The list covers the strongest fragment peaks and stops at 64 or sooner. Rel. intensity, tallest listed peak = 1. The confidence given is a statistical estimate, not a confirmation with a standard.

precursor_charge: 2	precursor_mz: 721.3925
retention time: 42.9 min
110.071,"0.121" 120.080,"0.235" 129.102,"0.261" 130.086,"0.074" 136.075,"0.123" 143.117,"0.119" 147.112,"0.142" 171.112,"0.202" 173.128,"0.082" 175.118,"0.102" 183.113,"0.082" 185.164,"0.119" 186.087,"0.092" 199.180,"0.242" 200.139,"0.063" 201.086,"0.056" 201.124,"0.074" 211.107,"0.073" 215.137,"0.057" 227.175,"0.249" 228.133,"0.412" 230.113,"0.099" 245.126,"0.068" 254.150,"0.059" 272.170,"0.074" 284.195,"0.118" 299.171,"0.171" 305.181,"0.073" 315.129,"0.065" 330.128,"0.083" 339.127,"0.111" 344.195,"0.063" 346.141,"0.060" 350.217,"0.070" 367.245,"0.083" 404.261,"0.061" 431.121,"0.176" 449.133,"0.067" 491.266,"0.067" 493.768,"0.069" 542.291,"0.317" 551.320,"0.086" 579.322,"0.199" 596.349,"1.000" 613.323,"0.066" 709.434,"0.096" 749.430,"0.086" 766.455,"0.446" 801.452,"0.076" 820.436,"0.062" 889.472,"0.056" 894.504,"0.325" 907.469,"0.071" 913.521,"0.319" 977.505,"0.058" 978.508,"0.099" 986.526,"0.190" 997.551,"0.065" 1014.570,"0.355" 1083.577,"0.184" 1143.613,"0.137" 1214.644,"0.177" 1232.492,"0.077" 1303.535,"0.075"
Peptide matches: {"LNAETFGIPLRPN": "very high"}
Calculated monoisotopic mass: 1440.7725 Da
Precursor error: -1.4 ppm
Protein: Protein LSM14 homolog A (LSM14A, Q8ND56)
Position in protein: 391-403
Taxon: Homo sapiens
Measured neutral mass: 1440.770 Da
Termini: one end was not made by the enzyme
Residues whose order the peaks leave open: L1-N2, P9-R11, P12-N13
Ions assigned:
110.071,"0.121" [unknown] 120.080,"0.235" [imm(F)] 129.102,"0.261" [unknown] 130.086,"0.074" [unknown] 136.075,"0.123" [unknown] 143.117,"0.119" [internal-GI-CO] 147.112,"0.142" [unknown] 171.112,"0.202" [internal-GI] 173.128,"0.082" [unknown] 175.118,"0.102" [unknown] 183.113,"0.082" [unknown] 185.164,"0.119" [unknown] 186.087,"0.092" [internal-NA] 199.180,"0.242" [unknown] 200.139,"0.063" [a2] 201.086,"0.056" [internal-AE] 201.124,"0.074" [unknown] 211.107,"0.073" [b2-NH3] 215.137,"0.057" [unknown] 227.175,"0.249" [unknown] 228.133,"0.412" [b2] 230.113,"0.099" [y2] 245.126,"0.068" [unknown] 254.150,"0.059" [unknown] 272.170,"0.074" [unknown] 284.195,"0.118" [unknown] 299.171,"0.171" [b3] 305.181,"0.073" [unknown] 315.129,"0.065" [internal-NAE] 330.128,"0.083" [unknown] 339.127,"0.111" [unknown] 344.195,"0.063" [unknown] 346.141,"0.060" [unknown] 350.217,"0.070" [unknown] 367.245,"0.083" [internal-PLR] 404.261,"0.061" [unknown] 431.121,"0.176" [unknown] 449.133,"0.067" [unknown] 491.266,"0.067" [unknown] 493.768,"0.069" [unknown] 542.291,"0.317" [unknown] 551.320,"0.086" [unknown] 579.322,"0.199" [y5-NH3] 596.349,"1.000" [y5] 613.323,"0.066" [unknown] 709.434,"0.096" [y6] 749.430,"0.086" [y7-NH3] 766.455,"0.446" [y7] 801.452,"0.076" [unknown] 820.436,"0.062" [unknown] 889.472,"0.056" [unknown] 894.504,"0.325" [unknown] 907.469,"0.071" [unknown] 913.521,"0.319" [y8] 977.505,"0.058" [unknown] 978.508,"0.099" [unknown] 986.526,"0.190" [unknown] 997.551,"0.065" [y9-NH3] 1014.570,"0.355" [y9] 1083.577,"0.184" [unknown] 1143.613,"0.137" [y10] 1214.644,"0.177" [y11] 1232.492,"0.077" [unknown] 1303.535,"0.075" [unknown]

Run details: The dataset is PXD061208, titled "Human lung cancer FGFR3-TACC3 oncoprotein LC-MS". Sample from Homo sapiens. Recorded for this sample: strain: A549; material: cell lysate immunoprecipitate; genotype: FGFR3 overexpression; extract: anti-FLAG immunoprecipitation. The digesting enzyme was trypsin. Fragmentation: HCD; instrument: Orbitrap Exploris 480.